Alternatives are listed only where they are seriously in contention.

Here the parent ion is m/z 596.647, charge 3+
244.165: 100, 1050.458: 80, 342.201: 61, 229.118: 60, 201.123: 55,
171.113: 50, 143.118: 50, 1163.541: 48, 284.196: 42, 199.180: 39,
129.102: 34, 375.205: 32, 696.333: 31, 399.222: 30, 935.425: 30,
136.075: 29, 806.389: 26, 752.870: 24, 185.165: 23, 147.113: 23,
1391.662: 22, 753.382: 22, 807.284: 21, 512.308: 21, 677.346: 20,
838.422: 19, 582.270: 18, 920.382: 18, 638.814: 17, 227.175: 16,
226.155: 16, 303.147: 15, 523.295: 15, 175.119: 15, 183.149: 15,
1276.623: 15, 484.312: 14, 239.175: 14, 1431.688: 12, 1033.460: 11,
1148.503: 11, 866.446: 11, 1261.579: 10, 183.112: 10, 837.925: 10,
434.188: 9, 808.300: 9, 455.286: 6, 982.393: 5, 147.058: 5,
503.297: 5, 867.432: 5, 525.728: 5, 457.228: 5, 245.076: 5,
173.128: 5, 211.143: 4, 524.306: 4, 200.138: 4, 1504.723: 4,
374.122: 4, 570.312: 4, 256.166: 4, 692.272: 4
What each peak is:
| m/z | ion |
|---|---|
| 129.102 | y1-18 |
| 143.118 | a2 |
| 147.113 | y1 |
| 171.113 | b2 |
| 199.180 | internal-IL-28 |
| 201.123 | internal-LD-28 |
| 226.155 | y2-18 |
| 227.175 | internal-IL |
| 229.118 | internal-LD |
| 244.165 | y2 |
| 245.076 | internal-DE |
| 284.196 | b3 |
| 303.147 | internal-C(+71.04)K |
| 342.201 | internal-ILD |
| 374.122 | internal-DEE |
| 375.205 | y3 |
| 399.222 | internal-GILD |
| 434.188 | internal-C(+71.04)KM |
| 455.286 | internal-ILDL |
| 457.228 | internal-DLLD |
| 484.312 | a5 |
| 503.297 | y4 |
| 512.308 | b5 |
| 525.728 | y8^2 |
| 582.270 | y9^2 |
| 638.814 | y10^2 |
| 677.346 | y5 |
| 696.333 | y11^2 |
| 752.870 | y12^2 |
| 806.389 | y6 |
| 837.925 | y14^2 |
| 838.422 | y14^2+i |
| 935.425 | y7 |
| 1050.458 | y8 |
| 1163.541 | y9 |
| 1276.623 | y10 |
| 1391.662 | y11 |
| 1504.723 | y12 |
Hits:
* LGILDLLDEEC(+71.04)KMPK [90%]
Modifications: propionamide on C11; Chemical formula: C78H134N18O25S2; Bonds covered: 14 of 14; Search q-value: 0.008; From protein: Unconventional myosin-Va (Myo5a, Q99104); Species: Mus musculus; Precursor neutral mass: 1786.919 Da; Order taken from the database: none

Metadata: Origin (species): Mus musculus. Experimental condition: material: whole brain lysate immunoprecipitate; treatment: anti-Gαo IP, GTPγS; dose: 100 µM nucleotide; extract: gel plug in-gel tryptic digest. Proteins were cut into peptides with trypsin. Run on Q Exactive Plus.